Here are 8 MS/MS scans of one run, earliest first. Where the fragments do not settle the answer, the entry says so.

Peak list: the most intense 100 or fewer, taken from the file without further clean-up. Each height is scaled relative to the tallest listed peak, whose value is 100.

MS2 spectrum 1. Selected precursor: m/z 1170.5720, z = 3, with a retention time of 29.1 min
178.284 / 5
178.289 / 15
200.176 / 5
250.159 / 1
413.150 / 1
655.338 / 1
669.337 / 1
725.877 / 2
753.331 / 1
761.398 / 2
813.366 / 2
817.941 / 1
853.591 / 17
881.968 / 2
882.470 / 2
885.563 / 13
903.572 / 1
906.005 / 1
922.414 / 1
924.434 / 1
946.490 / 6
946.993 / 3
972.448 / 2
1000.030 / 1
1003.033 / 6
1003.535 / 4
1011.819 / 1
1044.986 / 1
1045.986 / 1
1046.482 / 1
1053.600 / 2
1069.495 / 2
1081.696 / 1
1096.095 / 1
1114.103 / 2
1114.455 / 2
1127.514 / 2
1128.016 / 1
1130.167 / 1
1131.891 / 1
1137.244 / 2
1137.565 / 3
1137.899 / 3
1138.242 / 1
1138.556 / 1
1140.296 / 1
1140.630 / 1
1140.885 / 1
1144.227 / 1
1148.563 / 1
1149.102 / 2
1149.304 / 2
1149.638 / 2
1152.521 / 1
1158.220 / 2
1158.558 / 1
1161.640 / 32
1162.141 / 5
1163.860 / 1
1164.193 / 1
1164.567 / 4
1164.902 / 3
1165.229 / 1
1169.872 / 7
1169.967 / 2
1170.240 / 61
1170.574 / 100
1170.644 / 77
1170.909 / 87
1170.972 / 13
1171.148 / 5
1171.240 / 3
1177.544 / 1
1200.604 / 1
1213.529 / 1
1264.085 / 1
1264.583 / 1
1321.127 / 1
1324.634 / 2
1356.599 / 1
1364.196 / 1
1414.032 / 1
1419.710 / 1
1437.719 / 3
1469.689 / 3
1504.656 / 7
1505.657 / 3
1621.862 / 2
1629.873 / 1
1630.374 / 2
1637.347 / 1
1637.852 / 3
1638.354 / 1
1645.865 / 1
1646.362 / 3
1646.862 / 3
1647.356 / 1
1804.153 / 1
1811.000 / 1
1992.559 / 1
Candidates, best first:
1) AYTTLRDELHHLALQELPGHVSEDC[Carbamidomethyl]FTAER at M+1 (prob. 0.90)
PTMs: carbamidomethylation on C25
Calculated monoisotopic mass: 3507.6841 Da
Backbone bonds with an ion: 10 of 29
From protein: Bifunctional glutamine synthetase adenylyltransferase/adenylyl-removing enzyme (glnE, P30870)
Taxon: Escherichia coli
Fragment matches:
mz,ion
1170.574,precursor+++ isotope
1170.909,precursor+++ 2nd isotope
1170.240,precursor+++
1504.656,y13+
946.490,b16++
1003.033,b17++
1003.535,b17++ isotope
1164.567,precursor-NH3+++
946.993,b16++ isotope
1164.902,precursor-NH3+++ isotope
1171.240,precursor+++ 3rd isotope
1505.657,y13+ isotope
761.398,b13++
725.877,b12++
882.470,b15++ isotope
881.968,b15++
1114.455,y9+
1200.604,b10+
1165.229,precursor-NH3+++ 2nd isotope
669.337,b11++
1213.529,y10+
817.941,b14++

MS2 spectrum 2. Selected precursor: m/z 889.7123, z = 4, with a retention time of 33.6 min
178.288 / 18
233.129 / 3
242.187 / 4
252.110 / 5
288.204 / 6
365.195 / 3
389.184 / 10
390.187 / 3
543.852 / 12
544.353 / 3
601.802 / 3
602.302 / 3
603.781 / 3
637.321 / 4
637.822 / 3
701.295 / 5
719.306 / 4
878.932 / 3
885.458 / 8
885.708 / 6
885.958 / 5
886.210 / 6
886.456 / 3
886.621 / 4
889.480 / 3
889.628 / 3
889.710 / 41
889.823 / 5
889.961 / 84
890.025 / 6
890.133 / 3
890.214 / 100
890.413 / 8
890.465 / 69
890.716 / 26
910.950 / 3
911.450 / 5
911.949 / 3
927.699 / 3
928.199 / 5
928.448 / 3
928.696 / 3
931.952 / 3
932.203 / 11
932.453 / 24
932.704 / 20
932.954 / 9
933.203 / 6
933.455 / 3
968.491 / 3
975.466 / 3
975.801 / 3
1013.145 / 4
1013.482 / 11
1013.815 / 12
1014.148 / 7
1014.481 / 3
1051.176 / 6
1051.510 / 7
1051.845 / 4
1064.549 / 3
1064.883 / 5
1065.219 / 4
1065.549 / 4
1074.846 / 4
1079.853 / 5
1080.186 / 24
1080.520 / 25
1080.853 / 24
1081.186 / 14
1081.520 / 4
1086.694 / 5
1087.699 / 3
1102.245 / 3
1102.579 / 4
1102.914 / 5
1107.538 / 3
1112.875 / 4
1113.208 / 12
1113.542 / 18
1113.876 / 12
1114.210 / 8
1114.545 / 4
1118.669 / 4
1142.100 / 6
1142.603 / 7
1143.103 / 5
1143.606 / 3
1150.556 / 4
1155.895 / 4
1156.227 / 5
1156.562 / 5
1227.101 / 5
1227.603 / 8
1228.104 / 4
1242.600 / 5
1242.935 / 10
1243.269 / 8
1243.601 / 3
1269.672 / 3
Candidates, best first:
1) NHLTGETQALHAPVVVNAAGIW[Trp->Kynurenin]GQHIAEYADLR (prob. 0.35)
Fragment matches:
mz,ion
890.214,precursor++++ 2nd isotope
889.961,precursor++++ isotope
890.465,precursor++++ 3rd isotope
889.710,precursor++++
885.458,precursor-NH3++++
1142.603,y21++ isotope
886.210,precursor-NH3++++ 3rd isotope
885.708,precursor-NH3++++ isotope
288.204,y2+
1142.100,y21++
1143.103,y21++ 2nd isotope
1102.914,y31+++ 2nd isotope
252.110,b2+
885.958,precursor-NH3++++ 2nd isotope
1064.883,y30+++ isotope
1065.219,y30+++ 2nd isotope
1065.549,y30+++ 3rd isotope
1102.579,y31+++ isotope
601.802,b11++
1102.245,y31+++
365.195,b3+
1143.606,y21++ 3rd isotope
1064.549,y30+++
602.302,b11++ isotope

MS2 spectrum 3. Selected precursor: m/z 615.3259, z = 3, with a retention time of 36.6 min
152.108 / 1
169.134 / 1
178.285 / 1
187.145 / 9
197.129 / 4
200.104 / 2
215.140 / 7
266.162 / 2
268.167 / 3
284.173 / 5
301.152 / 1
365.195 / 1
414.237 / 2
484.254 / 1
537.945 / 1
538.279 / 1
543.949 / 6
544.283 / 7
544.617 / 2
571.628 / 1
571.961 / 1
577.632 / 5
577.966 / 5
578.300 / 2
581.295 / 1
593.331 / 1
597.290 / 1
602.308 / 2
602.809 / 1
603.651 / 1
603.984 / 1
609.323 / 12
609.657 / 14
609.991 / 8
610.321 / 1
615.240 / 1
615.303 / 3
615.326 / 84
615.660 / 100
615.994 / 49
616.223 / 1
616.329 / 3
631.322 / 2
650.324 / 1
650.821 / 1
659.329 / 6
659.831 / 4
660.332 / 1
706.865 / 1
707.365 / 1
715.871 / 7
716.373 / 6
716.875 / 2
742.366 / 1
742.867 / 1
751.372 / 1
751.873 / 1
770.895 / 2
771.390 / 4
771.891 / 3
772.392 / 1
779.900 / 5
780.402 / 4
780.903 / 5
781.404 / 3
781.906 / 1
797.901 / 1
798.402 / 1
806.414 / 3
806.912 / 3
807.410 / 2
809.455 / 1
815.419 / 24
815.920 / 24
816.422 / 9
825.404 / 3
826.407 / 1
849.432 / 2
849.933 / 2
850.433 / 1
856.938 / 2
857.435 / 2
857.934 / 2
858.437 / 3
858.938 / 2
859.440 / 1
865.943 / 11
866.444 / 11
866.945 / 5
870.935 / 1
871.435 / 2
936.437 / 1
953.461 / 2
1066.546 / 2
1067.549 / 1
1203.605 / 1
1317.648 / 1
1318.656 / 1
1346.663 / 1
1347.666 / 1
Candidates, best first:
1) LTAQINHLQGHFAEHK (prob. 0.99)
PTMs: none
Calculated monoisotopic mass: 1842.9489 Da
Precursor mass error: +3.8 ppm
Backbone bonds with an ion: 13 of 15
From protein: Small ribosomal subunit protein uS15 (rpsO, Q8X9M2)
Taxon: Escherichia coli
Specificity: one end was not made by the enzyme
Fragment matches:
mz,ion
615.660,precursor+++ isotope
615.326,precursor+++
615.994,precursor+++ 2nd isotope
815.419,y14++
815.920,y14++ isotope
609.657,precursor-H2O+++ isotope
609.323,precursor-H2O+++
866.444,y15++ isotope
865.943,y15++
816.422,y14++ 2nd isotope
187.145,a2+
609.991,precursor-H2O+++ 2nd isotope
215.140,b2+
715.871,y12++
544.283,y14+++ isotope
543.949,y14+++
659.329,y11++
716.373,y12++ isotope
577.632,y15+++
780.903,b14++
779.900,y13++
577.966,y15+++ isotope
866.945,y15++ 2nd isotope
284.173,y2+
780.402,y13++ isotope
659.831,y11++ isotope
771.390,y13-NH3++
197.129,b2-H2O+
268.167,b3-H2O+
806.912,y14-NH3++
825.404,y7+
616.329,precursor+++ 3rd isotope
781.404,b14++ isotope
806.414,y14-H2O++
771.891,y13-NH3++ isotope
858.437,y15-NH3++ 2nd isotope
631.322,y5+
858.938,y15-NH3++ 3rd isotope
544.617,y14+++ 2nd isotope
602.308,y10++
857.435,y15-NH3++
849.933,b15++ isotope
1066.546,y9+
770.895,y13-H2O++
716.875,y12++ 2nd isotope
266.162,y2-H2O+
849.432,b15++
578.300,y15+++ 2nd isotope
807.410,y14-NH3++ isotope
200.104,AQ internal
953.461,y8+
857.934,y15-NH3++ isotope
414.237,b4+
856.938,y15-H2O++
484.254,y4+
610.321,precursor-H2O+++ 3rd isotope
660.332,y11++ 2nd isotope
781.906,b14++ 2nd isotope
772.392,y13-NH3++ 2nd isotope
826.407,y7+ isotope
1067.549,y9+ isotope
707.365,y12-H2O++ isotope
301.152,TAQ internal
602.809,y10++ isotope
936.437,y8-NH3+
706.865,y12-H2O++
1203.605,y10+
365.195,INH internal
850.433,b15++ 2nd isotope
650.821,y11-NH3++
650.324,y11-H2O++
1317.648,y11+
1318.656,y11+ isotope

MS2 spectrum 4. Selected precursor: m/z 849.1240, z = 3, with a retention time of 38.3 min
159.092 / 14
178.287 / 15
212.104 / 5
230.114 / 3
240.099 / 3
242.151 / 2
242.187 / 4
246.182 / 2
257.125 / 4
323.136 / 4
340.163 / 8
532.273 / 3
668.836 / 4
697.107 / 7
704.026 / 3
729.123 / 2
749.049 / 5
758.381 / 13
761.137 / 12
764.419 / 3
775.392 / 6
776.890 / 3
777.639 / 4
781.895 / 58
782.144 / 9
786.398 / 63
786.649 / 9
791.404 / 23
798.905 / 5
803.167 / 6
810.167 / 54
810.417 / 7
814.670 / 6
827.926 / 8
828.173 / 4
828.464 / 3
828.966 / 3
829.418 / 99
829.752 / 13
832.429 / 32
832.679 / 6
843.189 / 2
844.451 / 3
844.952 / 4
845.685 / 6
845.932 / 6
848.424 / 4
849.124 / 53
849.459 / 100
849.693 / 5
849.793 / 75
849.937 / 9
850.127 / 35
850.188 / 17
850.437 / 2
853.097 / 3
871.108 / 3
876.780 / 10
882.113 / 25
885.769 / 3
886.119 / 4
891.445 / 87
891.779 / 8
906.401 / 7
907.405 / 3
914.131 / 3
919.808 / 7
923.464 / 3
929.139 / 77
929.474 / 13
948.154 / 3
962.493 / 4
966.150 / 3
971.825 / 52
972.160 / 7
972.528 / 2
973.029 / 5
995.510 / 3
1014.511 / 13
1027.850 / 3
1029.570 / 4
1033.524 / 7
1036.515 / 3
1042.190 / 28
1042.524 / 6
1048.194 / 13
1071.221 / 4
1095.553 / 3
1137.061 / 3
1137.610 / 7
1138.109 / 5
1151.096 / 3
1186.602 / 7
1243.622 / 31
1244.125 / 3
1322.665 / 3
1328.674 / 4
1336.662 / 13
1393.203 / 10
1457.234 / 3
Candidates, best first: no confident match

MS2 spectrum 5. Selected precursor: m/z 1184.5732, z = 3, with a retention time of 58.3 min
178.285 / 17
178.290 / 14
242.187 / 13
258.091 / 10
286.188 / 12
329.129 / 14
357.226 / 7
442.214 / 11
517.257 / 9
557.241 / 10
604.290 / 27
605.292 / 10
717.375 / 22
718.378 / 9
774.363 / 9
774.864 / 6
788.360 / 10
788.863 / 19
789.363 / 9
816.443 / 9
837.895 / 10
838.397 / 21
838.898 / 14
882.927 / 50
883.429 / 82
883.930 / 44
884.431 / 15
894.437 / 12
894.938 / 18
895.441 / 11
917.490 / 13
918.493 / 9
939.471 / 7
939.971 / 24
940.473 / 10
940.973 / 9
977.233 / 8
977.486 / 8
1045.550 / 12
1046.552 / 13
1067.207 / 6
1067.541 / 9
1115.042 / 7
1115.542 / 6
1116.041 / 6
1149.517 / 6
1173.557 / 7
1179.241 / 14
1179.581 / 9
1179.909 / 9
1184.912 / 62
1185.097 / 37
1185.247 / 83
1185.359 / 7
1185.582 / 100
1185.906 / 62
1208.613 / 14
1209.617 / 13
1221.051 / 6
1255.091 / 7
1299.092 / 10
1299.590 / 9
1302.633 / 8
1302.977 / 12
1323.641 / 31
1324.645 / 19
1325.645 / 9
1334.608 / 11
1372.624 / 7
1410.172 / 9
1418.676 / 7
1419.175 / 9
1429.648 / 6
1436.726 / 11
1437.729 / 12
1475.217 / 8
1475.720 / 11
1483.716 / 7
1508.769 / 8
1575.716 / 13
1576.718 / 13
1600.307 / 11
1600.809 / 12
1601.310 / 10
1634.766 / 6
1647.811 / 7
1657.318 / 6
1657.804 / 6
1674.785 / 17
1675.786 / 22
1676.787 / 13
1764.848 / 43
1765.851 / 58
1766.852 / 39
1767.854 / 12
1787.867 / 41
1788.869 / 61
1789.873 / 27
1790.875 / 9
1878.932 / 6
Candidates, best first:
1) VNLIGEHTDYNDGFVLPC[Carbamidomethyl]AIDYQTVISC[Carbamidomethyl]APR[Methyl] (prob. 0.90)
PTMs: carbamidomethylation on C18, carbamidomethylation on C28 and methylation on R31
Calculated monoisotopic mass: 3550.6861 Da
Precursor mass error: +3.3 ppm
Backbone bonds with an ion: 14 of 30
From protein: Galactokinase (galK, P0A6T4)
Taxon: Escherichia coli
Fragment matches:
mz,ion
883.429,y15++ isotope
1788.869,b16+ isotope
1765.851,y15+ isotope
882.927,y15++
883.930,y15++ 2nd isotope
1764.848,y15+
1787.867,b16+
1766.852,y15+ 2nd isotope
1323.641,y11+
1789.873,b16+ 2nd isotope
604.290,y5+
717.375,y6+
1675.786,b15+ isotope
1324.645,y11+ isotope
894.938,b16++ isotope
1674.785,b15+
884.431,y15++ 3rd isotope
1208.613,y10+
329.129,PC[Carbamidomethyl]A internal
1209.617,y10+ isotope
917.490,y8+
1046.552,y9+ isotope
1575.716,b14+
1676.787,b15+ 2nd isotope
1576.718,b14+ isotope
894.437,b16++
286.188,y2+
1767.854,y15+ 3rd isotope
1045.550,y9+
1437.729,y12+ isotope
1436.726,y12+
895.441,b16++ 2nd isotope
442.214,LPC[Carbamidomethyl]A internal
557.241,PC[Carbamidomethyl]AID internal
837.895,b15++
605.292,y5+ isotope
788.360,b14++
1325.645,y11+ 2nd isotope
1790.875,b16+ 3rd isotope
918.493,y8+ isotope
517.257,y4+
816.443,y7+
718.378,y6+ isotope
357.226,y3+
1115.042,b20++
939.471,y16++
1115.542,b20++ isotope
1116.041,b20++ 2nd isotope

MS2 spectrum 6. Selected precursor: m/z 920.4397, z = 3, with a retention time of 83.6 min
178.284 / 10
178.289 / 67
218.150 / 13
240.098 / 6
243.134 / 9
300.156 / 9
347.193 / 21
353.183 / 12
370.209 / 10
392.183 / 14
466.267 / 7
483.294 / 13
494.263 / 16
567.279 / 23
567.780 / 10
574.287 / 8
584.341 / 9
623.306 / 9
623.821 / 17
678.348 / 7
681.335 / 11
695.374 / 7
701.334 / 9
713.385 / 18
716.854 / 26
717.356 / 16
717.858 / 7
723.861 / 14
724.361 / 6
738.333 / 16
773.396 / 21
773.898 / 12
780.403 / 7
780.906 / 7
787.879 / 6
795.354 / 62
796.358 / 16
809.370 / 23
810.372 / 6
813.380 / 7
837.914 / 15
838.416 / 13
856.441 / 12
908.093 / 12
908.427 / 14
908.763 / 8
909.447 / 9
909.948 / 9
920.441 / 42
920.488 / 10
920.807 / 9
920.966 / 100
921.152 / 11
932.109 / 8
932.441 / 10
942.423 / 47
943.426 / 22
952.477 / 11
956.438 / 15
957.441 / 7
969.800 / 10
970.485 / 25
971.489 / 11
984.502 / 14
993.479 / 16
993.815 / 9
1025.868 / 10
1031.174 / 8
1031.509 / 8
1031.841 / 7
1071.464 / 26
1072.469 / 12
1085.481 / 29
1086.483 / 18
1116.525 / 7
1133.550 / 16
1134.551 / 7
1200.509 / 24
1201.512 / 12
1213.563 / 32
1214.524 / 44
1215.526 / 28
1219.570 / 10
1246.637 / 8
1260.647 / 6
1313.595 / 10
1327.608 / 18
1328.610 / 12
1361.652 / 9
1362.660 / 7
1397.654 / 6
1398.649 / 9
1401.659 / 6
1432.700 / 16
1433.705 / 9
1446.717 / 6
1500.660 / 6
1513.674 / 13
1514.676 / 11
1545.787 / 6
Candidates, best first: unassigned

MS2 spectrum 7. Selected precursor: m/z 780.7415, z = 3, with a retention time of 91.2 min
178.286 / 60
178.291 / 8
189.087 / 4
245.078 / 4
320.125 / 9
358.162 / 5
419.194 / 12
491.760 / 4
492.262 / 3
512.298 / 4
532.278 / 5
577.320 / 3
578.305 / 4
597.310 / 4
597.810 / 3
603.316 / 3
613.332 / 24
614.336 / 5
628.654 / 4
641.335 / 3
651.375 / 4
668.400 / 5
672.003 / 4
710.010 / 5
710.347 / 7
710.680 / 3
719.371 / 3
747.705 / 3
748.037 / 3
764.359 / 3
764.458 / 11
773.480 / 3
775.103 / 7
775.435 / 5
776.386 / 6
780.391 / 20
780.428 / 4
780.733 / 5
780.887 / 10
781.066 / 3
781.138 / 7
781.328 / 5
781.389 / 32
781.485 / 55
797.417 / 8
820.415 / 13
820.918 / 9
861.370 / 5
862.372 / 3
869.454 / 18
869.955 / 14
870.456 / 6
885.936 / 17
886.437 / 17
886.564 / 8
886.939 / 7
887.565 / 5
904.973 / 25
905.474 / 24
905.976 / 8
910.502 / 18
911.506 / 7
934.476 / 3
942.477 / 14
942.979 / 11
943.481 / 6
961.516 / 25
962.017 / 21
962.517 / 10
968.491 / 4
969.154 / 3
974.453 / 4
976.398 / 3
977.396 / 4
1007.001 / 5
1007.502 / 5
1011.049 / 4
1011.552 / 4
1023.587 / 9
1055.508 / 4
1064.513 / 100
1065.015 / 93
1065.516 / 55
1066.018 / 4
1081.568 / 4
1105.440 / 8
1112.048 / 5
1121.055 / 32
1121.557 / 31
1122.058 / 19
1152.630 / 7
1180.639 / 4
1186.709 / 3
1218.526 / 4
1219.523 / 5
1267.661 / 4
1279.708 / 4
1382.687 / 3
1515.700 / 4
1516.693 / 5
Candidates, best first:
1) DGFVIAGGGGMVVVE[Methyl]ELEHALAR (prob. 0.30)
2) DGFVIAGGGGMVVVEE[Methyl]LEHALAR (prob. 0.30)
3) DGFVIAGGGGMVVVEELE[Methyl]HALAR (prob. 0.30)
The doubt is over which residue is modified.
From protein: 3-oxoacyl-[acyl-carrier-protein] synthase 1 (fabB, P0A953)
Taxon: Escherichia coli
Fragment matches, assuming the first:
mz,ion
904.973,y18++
961.516,y19++
905.474,y18++ isotope
962.017,y19++ isotope
869.454,y17++
869.955,y17++ isotope
419.194,b4+
962.517,y19++ 2nd isotope
320.125,b3+
905.976,y18++ 2nd isotope
870.456,y17++ 2nd isotope
532.278,b5+
1011.552,y20++ isotope
1011.049,y20++
1279.708,y11+
1081.568,y9+
1180.639,y10+
603.316,b6+

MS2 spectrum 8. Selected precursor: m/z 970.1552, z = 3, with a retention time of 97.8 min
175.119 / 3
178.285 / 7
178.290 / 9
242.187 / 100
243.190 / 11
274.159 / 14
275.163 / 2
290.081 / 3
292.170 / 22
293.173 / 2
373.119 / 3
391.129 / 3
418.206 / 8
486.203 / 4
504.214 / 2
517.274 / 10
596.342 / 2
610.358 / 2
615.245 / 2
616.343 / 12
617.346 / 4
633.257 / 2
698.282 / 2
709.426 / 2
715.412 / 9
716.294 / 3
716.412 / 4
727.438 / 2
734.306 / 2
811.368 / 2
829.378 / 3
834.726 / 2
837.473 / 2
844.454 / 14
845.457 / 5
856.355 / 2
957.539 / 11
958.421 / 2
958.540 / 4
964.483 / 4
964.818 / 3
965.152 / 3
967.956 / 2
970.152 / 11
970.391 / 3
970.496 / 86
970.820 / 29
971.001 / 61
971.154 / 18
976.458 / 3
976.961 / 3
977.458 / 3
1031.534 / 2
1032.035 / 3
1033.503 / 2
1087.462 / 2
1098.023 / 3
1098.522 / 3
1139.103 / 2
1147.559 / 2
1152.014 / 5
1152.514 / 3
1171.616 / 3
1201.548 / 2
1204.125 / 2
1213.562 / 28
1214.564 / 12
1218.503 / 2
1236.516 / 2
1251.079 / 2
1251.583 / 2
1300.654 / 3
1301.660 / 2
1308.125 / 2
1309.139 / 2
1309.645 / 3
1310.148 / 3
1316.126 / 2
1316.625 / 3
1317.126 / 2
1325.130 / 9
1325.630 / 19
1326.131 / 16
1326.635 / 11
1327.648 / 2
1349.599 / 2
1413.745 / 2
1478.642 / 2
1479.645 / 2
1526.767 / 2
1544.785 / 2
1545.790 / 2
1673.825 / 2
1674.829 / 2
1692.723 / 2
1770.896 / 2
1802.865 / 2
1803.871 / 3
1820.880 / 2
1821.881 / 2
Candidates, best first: not identified

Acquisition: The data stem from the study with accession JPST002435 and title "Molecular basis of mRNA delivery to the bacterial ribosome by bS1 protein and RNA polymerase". This sample is of Escherichia coli origin. The study examines how the 30S ribosomal subunit is recruited to mRNAs by ribosomal protein bS1 and RNA polymerase, combining cryo-EM, single-molecule fluorescence and whole-cell cross-linking mass spectrometry. These runs are peptide size-exclusion fractions of one cross-linked E. coli sample enriched by RNA polymerase (RpoB) pull-down, each injected once or twice. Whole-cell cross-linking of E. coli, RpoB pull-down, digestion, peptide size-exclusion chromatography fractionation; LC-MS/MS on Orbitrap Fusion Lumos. Conditions of this sample: fraction: peptide SEC fraction 6. enzyme=trypsin. MS2 spectra: HCD, acquired on Orbitrap Fusion Lumos.